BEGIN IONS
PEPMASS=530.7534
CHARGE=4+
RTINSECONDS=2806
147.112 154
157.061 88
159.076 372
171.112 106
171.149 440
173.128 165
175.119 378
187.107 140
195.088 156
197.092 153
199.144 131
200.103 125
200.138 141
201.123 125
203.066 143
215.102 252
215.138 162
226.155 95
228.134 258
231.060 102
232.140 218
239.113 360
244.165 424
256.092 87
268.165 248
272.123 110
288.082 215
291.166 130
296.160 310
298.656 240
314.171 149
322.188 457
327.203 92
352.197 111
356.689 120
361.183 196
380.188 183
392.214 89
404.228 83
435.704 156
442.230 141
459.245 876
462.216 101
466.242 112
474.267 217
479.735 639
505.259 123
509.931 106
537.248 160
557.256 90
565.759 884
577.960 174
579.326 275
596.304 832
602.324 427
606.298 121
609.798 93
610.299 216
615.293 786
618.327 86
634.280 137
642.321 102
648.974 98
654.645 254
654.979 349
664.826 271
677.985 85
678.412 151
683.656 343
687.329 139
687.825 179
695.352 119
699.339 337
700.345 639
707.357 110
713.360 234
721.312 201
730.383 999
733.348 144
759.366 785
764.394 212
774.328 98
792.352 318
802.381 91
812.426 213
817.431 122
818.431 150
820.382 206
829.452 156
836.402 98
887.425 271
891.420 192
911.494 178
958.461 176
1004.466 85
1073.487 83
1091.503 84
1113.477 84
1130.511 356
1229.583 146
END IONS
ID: ASDDGFKAVVGDAQYHHFR
Confidence: high, 99%
Mods: none | Formula: C94H134N28O29 | Theoretical neutral mass: 2118.9872 Da | Intensity explained: 55% | Bonds covered: 16 of 18 | Organism: Homo sapiens | Observed mass: 2118.984 Da | Termini: one end was not made by the enzyme
Fragment assignments: b(2)+ 159.076; int. AV 171.112; int. VV-CO 171.149; y(1)+ 175.119; int. VV 199.144; int. AQ 200.103; int. KA 200.138; int. SD 203.066; int. DD 231.060; b(3)-H2O+ 256.092; int. VGD 272.123; int. DDG 288.082; y(4)++ 298.656; y(2)+ 322.188; int. AVVG 327.203; y(5)++ 380.188; int. GFKA 404.228; y(6)-NH3++ 435.704; y(3)+ 459.245; y(7)++ 479.735; y(13)+++ 509.931; y(8)++ 537.248; y(9)++ 565.759; y(15)+++ 577.960; y(4)+ 596.304; y(10)++ 615.293; y(17)+++ 654.645; y(17)+++ isotope 654.979; y(11)++ 664.826; y(18)+++ 683.656; y(12)++ 700.345; b(7)+ 721.312; y(5)+ 759.366; y(13)++ 764.394; b(8)+ 792.352; y(6)+ 887.425; b(9)+ 891.420; y(7)+ 958.461; y(8)+ 1073.487; y(9)-NH3+ 1113.477; y(9)+ 1130.511; y(10)+ 1229.583

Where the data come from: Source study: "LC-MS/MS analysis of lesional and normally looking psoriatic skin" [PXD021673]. Organism of origin: Homo sapiens. The proteins underwent trypsin digestion. The fragmentation method was HCD, and the measurements were made on Q Exactive.